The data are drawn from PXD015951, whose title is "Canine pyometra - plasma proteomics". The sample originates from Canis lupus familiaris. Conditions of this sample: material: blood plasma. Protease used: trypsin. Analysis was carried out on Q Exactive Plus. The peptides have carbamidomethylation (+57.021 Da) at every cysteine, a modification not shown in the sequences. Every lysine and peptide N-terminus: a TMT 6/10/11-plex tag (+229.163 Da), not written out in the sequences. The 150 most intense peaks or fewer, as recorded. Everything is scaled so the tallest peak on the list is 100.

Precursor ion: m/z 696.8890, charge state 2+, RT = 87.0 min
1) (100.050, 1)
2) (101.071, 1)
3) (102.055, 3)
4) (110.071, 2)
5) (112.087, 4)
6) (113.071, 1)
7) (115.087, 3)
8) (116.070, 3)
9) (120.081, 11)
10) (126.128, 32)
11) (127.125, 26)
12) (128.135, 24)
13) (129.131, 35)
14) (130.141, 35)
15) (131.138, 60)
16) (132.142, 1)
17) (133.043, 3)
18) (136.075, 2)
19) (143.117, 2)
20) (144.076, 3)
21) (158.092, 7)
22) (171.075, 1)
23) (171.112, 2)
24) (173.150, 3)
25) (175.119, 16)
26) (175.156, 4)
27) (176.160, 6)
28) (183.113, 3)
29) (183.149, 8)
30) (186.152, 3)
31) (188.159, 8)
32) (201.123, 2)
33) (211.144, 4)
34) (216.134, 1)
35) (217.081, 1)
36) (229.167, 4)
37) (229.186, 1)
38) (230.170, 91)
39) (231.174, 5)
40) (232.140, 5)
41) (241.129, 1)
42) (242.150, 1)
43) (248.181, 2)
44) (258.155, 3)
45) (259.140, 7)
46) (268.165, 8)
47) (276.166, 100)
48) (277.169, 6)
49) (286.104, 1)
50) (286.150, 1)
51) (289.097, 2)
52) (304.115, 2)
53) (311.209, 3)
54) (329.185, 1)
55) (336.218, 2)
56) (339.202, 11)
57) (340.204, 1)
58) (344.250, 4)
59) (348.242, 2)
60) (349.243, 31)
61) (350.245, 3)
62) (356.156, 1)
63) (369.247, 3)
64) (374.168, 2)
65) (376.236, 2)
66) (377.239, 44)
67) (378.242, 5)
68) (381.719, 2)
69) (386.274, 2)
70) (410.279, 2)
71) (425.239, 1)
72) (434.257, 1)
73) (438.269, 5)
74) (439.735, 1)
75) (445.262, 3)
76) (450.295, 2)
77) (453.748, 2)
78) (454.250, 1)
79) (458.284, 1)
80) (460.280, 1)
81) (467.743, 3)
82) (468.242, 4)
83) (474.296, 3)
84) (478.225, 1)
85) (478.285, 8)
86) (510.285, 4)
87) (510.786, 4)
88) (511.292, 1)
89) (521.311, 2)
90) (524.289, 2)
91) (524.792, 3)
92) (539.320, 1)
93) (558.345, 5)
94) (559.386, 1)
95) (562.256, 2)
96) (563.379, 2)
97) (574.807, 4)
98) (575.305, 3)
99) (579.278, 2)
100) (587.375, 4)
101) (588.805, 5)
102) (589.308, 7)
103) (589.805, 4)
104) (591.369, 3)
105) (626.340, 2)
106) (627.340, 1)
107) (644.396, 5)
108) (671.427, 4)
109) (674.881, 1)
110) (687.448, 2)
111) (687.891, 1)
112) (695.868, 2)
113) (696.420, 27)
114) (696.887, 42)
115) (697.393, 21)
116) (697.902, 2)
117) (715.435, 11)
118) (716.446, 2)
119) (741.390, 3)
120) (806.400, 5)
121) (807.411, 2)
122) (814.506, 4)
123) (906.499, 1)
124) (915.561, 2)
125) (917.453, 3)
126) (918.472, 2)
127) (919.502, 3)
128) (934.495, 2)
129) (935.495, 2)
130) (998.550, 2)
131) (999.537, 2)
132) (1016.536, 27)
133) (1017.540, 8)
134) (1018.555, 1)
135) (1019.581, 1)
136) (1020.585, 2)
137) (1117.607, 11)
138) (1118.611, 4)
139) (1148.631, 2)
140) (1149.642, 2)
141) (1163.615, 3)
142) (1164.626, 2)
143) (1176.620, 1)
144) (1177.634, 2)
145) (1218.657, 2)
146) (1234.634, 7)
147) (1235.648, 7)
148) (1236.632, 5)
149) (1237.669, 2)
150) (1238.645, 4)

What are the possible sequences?
FPLGAVTSDTR
Posterior probability: 99%

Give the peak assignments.
imm R-NH3 = 112.087, imm F = 120.081, tag reporter = 126.128, tag reporter = 127.125, tag reporter = 128.135, tag reporter = 129.131, tag reporter = 130.141, tag reporter = 131.138, tag reporter iso1 = 132.142, internal-LG-CO = 143.117, y1-NH3+ = 158.092, internal-LG = 171.112, y1+ = 175.119, internal-VT-H2O = 183.113, internal-PL-CO = 183.149, internal-VT = 201.123, internal-PL = 211.144, internal-DT = 217.081, intact tag = 230.170, intact tag iso1 = 231.174, internal-LGA = 242.150, y2-H2O+ = 258.155, y2-NH3+ = 259.140, internal-PLG = 268.165, y2+ = 276.166, y2+ iso1 = 277.169, internal-TSD-H2O = 286.104, internal-TSD = 304.115, internal-PLGA = 339.202, internal-PLGA iso1 = 340.204, a1+ = 349.243, a1+ iso1 = 350.245, y3-NH3+ = 374.168, b1+ = 377.239, b1+ iso1 = 378.242, internal-PLGAV = 438.269, b2+ = 474.296, y4+ = 478.225, internal-PLGAVT = 539.320, a3+ = 559.386, y5+ = 579.278, b3+ = 587.375, b4+ = 644.396, parent++ = 696.887, parent++ iso1 = 697.393, b5+ = 715.435, y8+ = 806.400, y8+ iso1 = 807.411, b6+ = 814.506, y10+ = 1016.536, y10+ iso1 = 1017.540, b9+ = 1117.607, b9+ iso1 = 1118.611, b10+ = 1218.657

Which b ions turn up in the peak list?
b1, b2, b3, b4, b5, b6, b9 and b10.

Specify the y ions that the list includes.
y1, y2, y4, y5, y8 and y10.

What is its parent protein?
Alpha-1-B glycoprotein (A1BG, A0A8I3MIF9), residues 172 to 182.

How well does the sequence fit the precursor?
We calculate m/z 696.8879, so the error is +1.6 ppm.